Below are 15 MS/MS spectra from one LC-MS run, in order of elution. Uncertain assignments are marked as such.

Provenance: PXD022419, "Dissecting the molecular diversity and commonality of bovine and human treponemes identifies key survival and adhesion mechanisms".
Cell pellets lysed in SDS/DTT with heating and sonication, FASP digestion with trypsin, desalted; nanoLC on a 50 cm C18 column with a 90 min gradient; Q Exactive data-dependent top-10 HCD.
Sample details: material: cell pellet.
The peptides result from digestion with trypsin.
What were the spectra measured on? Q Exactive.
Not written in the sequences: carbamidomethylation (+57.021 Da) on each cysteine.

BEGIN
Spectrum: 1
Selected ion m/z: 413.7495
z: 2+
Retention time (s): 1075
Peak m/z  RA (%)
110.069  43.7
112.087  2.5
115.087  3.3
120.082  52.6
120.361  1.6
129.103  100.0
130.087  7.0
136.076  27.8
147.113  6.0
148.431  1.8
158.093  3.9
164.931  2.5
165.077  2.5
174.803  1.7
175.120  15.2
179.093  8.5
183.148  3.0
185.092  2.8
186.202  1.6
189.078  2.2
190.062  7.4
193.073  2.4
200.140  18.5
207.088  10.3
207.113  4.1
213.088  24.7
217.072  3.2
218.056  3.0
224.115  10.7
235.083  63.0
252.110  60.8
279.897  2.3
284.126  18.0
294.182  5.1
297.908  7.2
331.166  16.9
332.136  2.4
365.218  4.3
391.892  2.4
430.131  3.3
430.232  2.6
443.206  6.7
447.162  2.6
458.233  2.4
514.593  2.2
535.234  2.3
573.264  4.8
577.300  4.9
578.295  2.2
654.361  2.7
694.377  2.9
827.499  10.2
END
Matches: no peptide assigned

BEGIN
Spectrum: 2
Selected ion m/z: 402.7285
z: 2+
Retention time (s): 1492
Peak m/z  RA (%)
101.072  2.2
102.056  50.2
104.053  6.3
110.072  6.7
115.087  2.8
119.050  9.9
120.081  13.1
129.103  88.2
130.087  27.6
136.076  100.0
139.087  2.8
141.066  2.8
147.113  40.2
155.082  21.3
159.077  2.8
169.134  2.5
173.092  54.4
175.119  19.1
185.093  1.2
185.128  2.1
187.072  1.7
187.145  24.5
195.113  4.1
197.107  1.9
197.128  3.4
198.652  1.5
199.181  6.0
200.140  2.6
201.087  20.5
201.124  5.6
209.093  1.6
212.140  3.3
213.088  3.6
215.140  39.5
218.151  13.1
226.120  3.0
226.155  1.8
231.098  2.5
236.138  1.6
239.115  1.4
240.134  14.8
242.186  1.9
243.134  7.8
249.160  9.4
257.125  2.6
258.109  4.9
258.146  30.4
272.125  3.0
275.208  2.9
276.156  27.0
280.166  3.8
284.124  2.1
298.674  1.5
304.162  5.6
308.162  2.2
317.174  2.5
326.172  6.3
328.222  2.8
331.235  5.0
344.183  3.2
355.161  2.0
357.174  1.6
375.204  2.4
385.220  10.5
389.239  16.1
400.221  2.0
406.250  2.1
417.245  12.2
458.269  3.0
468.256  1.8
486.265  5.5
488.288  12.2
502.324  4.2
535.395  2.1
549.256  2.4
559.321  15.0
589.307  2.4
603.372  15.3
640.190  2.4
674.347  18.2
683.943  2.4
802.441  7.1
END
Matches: none found

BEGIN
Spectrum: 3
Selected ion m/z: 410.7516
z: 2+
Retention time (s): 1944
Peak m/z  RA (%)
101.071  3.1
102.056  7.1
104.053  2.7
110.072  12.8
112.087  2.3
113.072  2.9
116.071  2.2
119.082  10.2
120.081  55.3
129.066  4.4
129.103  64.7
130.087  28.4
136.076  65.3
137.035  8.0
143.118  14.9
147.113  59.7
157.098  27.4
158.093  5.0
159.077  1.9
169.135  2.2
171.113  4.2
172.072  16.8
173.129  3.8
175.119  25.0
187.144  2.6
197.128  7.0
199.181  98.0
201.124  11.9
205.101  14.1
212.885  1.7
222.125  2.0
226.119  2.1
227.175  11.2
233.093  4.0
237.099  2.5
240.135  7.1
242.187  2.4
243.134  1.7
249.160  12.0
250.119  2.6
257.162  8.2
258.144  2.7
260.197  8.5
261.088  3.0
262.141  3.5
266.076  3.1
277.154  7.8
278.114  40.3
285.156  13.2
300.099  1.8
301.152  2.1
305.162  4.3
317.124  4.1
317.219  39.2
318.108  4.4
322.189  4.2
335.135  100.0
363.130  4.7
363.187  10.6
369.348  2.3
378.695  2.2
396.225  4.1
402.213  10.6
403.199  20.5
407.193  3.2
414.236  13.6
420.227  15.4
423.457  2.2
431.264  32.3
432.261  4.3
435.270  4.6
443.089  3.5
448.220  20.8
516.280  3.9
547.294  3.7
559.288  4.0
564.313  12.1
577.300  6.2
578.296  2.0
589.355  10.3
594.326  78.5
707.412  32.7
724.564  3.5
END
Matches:
- IIYNGIK (98%)
Chemical formula: C39H65N9O10
Monoisotopic mass: 819.4854 Da
Matched intensity: 66%
Backbone bonds with an ion: 6 of 6
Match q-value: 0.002
Explained peaks: 129.103 -> y1-H2O; 130.087 -> y1-NH3; 136.076 -> immonium Y; 143.118 -> internal-GI-CO; 147.113 -> y1; 171.113 -> internal-GI; 172.072 -> internal-NG; 199.181 -> a2; 227.175 -> b2; 242.187 -> y2-H2O; 249.160 -> internal-IY-CO; 250.119 -> internal-YN-CO; 260.197 -> y2; 277.154 -> internal-IY; 278.114 -> internal-YN; 285.156 -> internal-NGI; 317.219 -> y3; 335.135 -> internal-YNG; 414.236 -> y4-NH3; 431.264 -> y4; 448.220 -> internal-IYNG; 577.300 -> y5-NH3; 594.326 -> y5; 707.412 -> y6

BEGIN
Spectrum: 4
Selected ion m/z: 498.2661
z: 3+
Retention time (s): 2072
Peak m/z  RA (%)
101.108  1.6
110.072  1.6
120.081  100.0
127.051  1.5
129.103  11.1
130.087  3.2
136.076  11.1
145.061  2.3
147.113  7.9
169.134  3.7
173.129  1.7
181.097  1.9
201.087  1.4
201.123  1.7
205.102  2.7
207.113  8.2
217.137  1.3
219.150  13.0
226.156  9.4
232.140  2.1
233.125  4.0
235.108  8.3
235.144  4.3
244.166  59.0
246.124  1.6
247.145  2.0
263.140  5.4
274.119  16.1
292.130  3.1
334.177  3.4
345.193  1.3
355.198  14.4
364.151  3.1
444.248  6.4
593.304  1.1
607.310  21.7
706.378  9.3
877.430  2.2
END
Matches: unknown

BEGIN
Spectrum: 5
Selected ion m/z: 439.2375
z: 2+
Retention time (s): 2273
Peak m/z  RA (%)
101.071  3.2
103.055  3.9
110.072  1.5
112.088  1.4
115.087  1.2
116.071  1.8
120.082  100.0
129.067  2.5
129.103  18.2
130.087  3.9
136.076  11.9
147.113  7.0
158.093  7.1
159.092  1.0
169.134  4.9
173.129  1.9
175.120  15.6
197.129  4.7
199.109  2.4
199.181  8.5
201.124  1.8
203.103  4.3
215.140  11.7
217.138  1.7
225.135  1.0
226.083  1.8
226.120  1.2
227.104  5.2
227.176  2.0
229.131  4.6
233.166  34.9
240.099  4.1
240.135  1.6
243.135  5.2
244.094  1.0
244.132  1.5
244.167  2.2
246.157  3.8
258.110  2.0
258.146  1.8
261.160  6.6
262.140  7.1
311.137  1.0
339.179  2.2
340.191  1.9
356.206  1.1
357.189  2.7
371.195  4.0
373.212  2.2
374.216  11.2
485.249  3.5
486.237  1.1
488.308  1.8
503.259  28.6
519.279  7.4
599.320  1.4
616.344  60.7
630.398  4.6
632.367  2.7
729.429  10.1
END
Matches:
- YPELIDK (35%)
Explained peaks: 129.103 -> y1-H2O; 130.087 -> y1-NH3; 136.076 -> immonium Y; 147.113 -> y1; 244.132 -> y2-H2O; 262.140 -> y2; 485.249 -> b4-H2O; 488.308 -> y4; 503.259 -> b4; 616.344 -> b5

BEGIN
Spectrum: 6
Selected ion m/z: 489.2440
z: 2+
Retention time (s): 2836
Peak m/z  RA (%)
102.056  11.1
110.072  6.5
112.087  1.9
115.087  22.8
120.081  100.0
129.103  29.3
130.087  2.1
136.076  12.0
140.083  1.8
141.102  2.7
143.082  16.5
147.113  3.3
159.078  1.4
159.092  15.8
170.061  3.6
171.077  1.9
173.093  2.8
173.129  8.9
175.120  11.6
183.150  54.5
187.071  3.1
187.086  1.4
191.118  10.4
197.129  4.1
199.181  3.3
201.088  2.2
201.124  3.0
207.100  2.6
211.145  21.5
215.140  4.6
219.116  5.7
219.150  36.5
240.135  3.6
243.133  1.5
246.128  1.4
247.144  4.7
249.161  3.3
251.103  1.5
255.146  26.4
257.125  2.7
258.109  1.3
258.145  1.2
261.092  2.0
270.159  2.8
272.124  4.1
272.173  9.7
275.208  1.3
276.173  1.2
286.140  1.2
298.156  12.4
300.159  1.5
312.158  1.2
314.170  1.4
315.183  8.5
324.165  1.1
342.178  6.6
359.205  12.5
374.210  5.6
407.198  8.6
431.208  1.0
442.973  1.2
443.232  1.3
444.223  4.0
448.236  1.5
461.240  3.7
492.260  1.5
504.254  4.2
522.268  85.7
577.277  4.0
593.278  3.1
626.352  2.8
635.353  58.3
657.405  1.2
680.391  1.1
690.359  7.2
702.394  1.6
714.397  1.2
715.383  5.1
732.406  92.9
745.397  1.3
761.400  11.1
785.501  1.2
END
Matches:
- AAEIWKEM (30%)
Explained peaks: 102.056 -> immonium E; 115.087 -> a2; 143.082 -> b2; 159.092 -> immonium W; 261.092 -> y2-H2O; 272.124 -> b3; 407.198 -> y3; 593.278 -> y4
Probably co-isolated: VFPLYSPR/2 at m/z 489.78, with 175.120 -> y1; 247.144 -> b2; 272.173 -> y2; 359.205 -> y3; 522.268 -> y4; 635.353 -> y5; 732.406 -> y6

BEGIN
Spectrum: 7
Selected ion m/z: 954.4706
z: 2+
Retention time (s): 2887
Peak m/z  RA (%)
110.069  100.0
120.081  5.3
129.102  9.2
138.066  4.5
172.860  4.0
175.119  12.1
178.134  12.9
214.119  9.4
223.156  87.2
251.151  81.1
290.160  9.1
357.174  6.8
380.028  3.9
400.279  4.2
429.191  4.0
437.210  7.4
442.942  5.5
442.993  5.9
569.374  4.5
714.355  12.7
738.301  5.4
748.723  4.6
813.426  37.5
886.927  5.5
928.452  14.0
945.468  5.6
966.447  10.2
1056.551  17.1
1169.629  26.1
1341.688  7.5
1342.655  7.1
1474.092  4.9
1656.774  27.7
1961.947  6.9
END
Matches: no confident match
Several fragments fit a peptide of similar m/z: HLGEEGDIKDVATGYFR/2 at m/z 953.97, with 175.119 -> y1; 251.151 -> b2; 714.355 -> y6; 738.301 -> b7; 813.426 -> y7; 928.452 -> y8; 1056.551 -> y9; 1169.629 -> y10; 1341.688 -> y12

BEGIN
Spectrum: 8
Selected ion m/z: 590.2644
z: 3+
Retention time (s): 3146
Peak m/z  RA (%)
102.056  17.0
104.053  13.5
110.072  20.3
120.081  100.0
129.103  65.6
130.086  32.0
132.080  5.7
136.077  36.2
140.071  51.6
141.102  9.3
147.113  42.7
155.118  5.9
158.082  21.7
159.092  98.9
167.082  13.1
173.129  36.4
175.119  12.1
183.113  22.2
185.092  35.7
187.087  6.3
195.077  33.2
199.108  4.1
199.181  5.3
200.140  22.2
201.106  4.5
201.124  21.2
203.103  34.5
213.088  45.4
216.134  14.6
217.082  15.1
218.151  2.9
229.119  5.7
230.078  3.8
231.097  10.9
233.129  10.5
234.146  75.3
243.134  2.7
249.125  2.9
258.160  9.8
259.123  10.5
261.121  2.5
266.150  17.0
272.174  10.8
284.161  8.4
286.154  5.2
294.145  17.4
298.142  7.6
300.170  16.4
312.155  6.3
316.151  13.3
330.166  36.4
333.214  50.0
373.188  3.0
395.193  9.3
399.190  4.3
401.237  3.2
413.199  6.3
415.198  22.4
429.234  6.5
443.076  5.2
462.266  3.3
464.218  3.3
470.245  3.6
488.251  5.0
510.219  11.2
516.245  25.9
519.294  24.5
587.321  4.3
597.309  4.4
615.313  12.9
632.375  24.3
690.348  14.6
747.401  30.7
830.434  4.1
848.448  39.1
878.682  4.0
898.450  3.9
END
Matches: unidentified
Several fragments fit a peptide of similar m/z: ETVTDLWVSK/2 at m/z 589.31, with 147.113 -> y1; 231.097 -> b2; 234.146 -> y2; 330.166 -> b3; 333.214 -> y3; 519.294 -> y4; 632.375 -> y5; 747.401 -> y6; 848.448 -> y7

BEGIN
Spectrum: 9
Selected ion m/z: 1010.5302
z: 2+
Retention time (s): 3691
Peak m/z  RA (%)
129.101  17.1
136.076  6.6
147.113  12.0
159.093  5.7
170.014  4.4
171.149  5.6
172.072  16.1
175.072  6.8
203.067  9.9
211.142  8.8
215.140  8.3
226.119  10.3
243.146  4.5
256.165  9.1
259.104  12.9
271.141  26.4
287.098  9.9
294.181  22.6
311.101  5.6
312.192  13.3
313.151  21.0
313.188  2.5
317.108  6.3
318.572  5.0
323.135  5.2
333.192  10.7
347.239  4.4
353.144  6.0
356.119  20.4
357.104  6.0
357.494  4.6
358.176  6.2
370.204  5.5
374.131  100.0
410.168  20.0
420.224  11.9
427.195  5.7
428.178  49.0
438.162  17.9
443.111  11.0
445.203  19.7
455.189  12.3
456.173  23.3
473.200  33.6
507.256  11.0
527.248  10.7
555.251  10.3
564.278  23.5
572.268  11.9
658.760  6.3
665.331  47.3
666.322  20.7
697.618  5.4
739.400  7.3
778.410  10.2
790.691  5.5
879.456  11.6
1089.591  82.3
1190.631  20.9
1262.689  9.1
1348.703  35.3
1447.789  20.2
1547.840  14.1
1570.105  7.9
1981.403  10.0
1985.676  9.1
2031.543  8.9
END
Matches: no confident match
Several fragments fit a peptide of similar m/z: DSNGVVVSATPITITGSSWK/2 at m/z 1010.03, with 147.113 -> y1; 203.067 -> b2; 317.108 -> b3; 333.192 -> y2; 374.131 -> b4; 420.224 -> y3; 473.200 -> b5; 507.256 -> y4; 564.278 -> y5; 572.268 -> b6; 778.410 -> y7; 879.456 -> y8; 1089.591 -> y10; 1348.703 -> y13

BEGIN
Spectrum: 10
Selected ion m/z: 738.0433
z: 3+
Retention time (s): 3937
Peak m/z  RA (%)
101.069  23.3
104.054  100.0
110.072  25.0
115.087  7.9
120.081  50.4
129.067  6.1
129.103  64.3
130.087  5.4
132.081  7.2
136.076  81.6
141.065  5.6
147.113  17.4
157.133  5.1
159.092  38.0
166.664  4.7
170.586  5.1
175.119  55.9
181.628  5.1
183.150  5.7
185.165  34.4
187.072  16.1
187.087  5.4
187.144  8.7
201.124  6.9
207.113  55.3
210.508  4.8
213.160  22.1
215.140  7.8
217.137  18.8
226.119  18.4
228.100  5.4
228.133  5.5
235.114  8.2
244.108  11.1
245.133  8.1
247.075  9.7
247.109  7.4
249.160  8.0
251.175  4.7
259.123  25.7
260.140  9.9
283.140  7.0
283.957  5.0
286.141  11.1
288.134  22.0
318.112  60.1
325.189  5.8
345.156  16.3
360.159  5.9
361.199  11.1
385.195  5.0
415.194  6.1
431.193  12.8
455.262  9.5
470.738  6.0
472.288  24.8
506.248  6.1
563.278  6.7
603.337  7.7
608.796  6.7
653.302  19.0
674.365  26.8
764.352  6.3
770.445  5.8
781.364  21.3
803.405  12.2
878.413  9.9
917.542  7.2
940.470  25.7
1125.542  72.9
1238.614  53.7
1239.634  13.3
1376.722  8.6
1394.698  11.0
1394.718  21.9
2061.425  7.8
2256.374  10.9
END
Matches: no peptide assigned
Several fragments fit a peptide of similar m/z: ADMLVTWGVLGGAHEAMPTVR/3 at m/z 737.71, with 175.119 -> y1; 187.072 -> b2; 318.112 -> b3; 431.193 -> b4; 472.288 -> y4; 674.365 -> y6; 803.405 -> y7; 940.470 -> y8; 1125.542 -> y11; 1394.718 -> y14

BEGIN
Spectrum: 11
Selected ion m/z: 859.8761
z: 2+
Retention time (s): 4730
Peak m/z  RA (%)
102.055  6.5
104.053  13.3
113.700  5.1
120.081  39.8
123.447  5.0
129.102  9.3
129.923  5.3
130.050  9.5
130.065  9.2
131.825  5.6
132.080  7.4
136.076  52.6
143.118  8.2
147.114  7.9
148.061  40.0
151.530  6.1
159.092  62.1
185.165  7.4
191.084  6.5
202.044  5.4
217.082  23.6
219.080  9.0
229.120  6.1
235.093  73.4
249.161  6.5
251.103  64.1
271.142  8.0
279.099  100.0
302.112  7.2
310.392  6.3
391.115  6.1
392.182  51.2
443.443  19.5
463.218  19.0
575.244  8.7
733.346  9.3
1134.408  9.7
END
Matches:
- DYIAVNGVGYDWMSE (90%)
Chemical formula: C77H107N17O26S
Monoisotopic mass: 1717.7294 Da
Matched intensity: 75%
Backbone bonds with an ion: 6 of 14
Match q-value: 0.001
Explained peaks: 102.055 -> immonium E; 104.053 -> immonium M; 130.050 -> y1-H2O; 136.076 -> immonium Y; 148.061 -> y1; 159.092 -> immonium W; 191.084 -> internal-MS-CO; 217.082 -> y2-H2O; 219.080 -> internal-MS; 235.093 -> y2; 251.103 -> a2; 271.142 -> internal-VNG; 279.099 -> b2; 302.112 -> internal-DW; 392.182 -> b3; 463.218 -> b4; 733.346 -> b7

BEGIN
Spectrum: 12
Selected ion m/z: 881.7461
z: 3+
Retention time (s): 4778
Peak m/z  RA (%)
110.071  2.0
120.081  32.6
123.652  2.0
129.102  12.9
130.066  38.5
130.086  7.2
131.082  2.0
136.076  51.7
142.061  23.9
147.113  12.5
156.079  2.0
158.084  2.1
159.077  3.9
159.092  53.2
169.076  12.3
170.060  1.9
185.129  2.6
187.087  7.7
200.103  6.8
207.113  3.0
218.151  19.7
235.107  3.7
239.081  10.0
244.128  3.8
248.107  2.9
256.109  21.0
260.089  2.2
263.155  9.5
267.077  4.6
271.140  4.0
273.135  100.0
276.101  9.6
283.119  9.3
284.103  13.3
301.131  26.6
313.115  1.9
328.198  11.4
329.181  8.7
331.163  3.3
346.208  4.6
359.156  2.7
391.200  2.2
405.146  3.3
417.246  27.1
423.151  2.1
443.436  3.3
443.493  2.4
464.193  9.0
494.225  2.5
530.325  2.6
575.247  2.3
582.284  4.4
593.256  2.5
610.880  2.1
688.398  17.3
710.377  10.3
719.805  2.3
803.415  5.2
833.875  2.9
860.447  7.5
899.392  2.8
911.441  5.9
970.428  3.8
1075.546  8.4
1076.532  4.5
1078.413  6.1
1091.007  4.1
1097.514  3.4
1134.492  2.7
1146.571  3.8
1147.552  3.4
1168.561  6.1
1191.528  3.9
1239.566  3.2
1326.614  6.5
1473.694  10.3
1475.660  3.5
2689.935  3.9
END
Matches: none found

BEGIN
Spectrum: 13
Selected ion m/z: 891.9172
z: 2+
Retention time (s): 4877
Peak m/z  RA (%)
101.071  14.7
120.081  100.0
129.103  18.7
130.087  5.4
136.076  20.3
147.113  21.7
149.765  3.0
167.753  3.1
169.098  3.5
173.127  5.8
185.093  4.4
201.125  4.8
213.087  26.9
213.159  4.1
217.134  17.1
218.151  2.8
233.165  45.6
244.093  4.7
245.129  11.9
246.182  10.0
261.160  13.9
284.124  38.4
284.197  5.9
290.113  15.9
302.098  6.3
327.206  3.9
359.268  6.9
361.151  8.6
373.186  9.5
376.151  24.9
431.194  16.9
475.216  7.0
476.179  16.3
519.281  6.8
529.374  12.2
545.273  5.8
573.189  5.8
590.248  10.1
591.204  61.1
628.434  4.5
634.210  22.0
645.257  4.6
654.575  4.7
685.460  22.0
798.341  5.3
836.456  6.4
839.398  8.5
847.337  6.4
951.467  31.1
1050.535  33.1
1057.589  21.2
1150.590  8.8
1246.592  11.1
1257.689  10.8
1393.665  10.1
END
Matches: unknown
Several fragments fit a peptide of similar m/z: FLPDYVDEQKTGIFPADPFQSLDQEGVGLLVK/4 at m/z 892.21, with 147.113 -> y1; 246.182 -> y2; 261.160 -> b2; 359.268 -> y3; 529.374 -> y5; 685.460 -> y7; 1057.589 -> y10; 1393.665 -> b12

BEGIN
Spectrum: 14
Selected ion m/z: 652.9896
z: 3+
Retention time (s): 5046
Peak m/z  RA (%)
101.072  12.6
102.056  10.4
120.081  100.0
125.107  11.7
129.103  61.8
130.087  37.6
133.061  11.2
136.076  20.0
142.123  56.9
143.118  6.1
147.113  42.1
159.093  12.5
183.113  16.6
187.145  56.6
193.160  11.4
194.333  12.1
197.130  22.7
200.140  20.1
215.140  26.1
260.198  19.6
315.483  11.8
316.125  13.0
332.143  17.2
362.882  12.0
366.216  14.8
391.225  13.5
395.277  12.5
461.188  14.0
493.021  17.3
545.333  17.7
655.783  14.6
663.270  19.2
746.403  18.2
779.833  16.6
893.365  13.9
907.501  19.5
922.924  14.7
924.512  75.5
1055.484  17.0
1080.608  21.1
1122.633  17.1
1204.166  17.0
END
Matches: no peptide assigned

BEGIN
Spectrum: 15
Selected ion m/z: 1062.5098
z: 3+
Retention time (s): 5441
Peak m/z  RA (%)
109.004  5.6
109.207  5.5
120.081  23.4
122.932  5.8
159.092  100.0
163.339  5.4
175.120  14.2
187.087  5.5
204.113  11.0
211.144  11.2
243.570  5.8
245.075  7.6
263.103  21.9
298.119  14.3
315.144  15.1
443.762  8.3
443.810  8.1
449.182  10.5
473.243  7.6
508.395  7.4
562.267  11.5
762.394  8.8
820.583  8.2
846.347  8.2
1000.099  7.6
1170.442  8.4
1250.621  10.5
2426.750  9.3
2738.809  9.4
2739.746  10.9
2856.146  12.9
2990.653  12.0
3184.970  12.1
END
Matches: not identified